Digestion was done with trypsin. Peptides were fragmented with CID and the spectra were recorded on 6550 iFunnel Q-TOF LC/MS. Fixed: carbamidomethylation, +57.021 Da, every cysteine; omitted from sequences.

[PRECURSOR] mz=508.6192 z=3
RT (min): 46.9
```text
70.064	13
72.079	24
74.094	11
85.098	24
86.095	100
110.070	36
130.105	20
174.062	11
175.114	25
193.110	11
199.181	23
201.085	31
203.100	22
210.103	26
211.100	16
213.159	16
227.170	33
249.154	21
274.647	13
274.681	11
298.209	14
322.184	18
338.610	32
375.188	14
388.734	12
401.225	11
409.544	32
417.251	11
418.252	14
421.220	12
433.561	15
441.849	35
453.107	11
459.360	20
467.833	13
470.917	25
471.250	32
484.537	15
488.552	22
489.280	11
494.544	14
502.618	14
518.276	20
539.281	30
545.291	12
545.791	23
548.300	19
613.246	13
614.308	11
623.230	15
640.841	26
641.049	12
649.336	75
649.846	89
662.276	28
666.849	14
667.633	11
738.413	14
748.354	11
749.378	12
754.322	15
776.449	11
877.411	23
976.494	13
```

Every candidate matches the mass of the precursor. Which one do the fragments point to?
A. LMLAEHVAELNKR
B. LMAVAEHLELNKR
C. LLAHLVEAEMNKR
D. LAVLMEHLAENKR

Candidate C. Matched b and y ions per candidate: 2 for A, 1 for B, 10 for C and 1 for D.

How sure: 99%
Peak assignments: 417.251 = y3+, 548.300 = y4+, 274.647 = y4++, 877.411 = y7+, 976.494 = y8+, 545.291 = y9++, 409.544 = y10+++, 649.336 = y11++, 470.917 = y12+++, 298.209 = b3+, 274.681 = b5++, 388.734 = b7++, 666.849 = b12-NH3++, 199.181 = a2+, 502.618 = parent-H2O+++, 322.184 = int. LAH, 72.079 = imm. V, 86.095 = imm. L/I, 110.070 = imm. H, 471.250 = y12+++ iso1